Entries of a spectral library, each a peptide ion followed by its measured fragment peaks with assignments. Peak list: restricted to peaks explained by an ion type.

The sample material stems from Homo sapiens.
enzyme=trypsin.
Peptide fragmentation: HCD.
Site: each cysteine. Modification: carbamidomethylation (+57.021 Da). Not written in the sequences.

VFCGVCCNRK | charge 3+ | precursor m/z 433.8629
[120.081,100] = imm. F,
[129.102,59] = y1-H2O,
[147.113,13] = y1,
[219.149,11] = a2,
[447.207,7] = y7++,
[527.221,15] = y8++,
[577.287,5] = y4,
[600.757,5] = y9++,
[737.317,16] = y5,
[836.385,3] = y6,
[893.408,13] = y7
Est. probability: 99%

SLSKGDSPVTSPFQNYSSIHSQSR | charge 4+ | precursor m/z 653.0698
[136.076,38] = imm. Y,
[173.128,86] = a2,
[175.119,32] = y1,
[201.123,42] = b2,
[216.098,29] = internal SQ,
[216.134,15] = internal SK,
[217.133,44] = internal PF-CO,
[245.128,27] = internal PF,
[276.134,12] = internal FQ,
[373.185,22] = y3-NH3,
[377.690,22] = b8-H2O++,
[386.695,38] = b8++,
[477.242,52] = y4,
[517.583,61] = y13+++,
[589.781,22] = y10++,
[614.301,65] = y5,
[675.328,100] = b7,
[775.870,96] = y13++,
[814.415,33] = y7,
[819.384,22] = y14++,
[871.451,33] = b9,
[901.448,63] = y8,
[954.494,19] = b10-H2O,
[972.500,6] = b10,
[1064.511,36] = y9,
[1161.535,7] = y10-NH3,
[1178.553,56] = y10,
[1289.587,11] = y11-NH3,
[1306.614,21] = y11,
[1453.677,10] = y12
Est. probability: 99%

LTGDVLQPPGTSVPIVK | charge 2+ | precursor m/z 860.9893
[129.101,24] = y1-H2O,
[147.112,10] = y1,
[215.138,10] = b2,
[272.122,7] = internal GDV,
[274.102,16] = internal TGD,
[310.210,4] = internal VPI,
[345.175,6] = internal GTSV,
[373.169,12] = internal TGDV,
[385.206,5] = internal GDVL,
[387.185,15] = b4,
[456.315,33] = y4,
[458.258,13] = a5,
[468.243,11] = b5-H2O,
[486.253,20] = b5,
[539.279,16] = internal PPGTSV,
[571.342,5] = a6,
[599.338,7] = b6,
[642.415,3] = y6,
[709.386,3] = b7-H2O,
[727.396,5] = b7,
[897.538,9] = y9,
[976.577,6] = y10-H2O,
[994.587,83] = y10,
[995.590,100] = y10 iso1,
[1105.627,11] = y11-NH3,
[1235.740,4] = y12
Est. probability: 99%

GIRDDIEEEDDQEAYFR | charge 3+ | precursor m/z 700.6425
[120.081,56] = imm. F,
[136.076,58] = imm. Y,
[175.119,68] = y1,
[241.082,35] = internal EE-H2O,
[244.093,15] = internal DQ,
[259.092,24] = internal EE,
[305.160,13] = y2-NH3,
[322.187,46] = y2,
[468.220,6] = y3-NH3,
[485.250,54] = y3,
[556.287,96] = y4,
[557.264,79] = b5,
[670.351,74] = b6,
[685.329,77] = y5,
[799.393,100] = b7,
[813.388,43] = y6,
[900.440,18] = a8,
[928.430,91] = b8,
[1029.481,9] = a9,
[1043.442,45] = y8,
[1057.476,23] = b9,
[1172.495,34] = b10,
[1283.511,5] = y10-H2O,
[1287.534,17] = b11,
[1301.525,9] = y10
Est. probability: 99%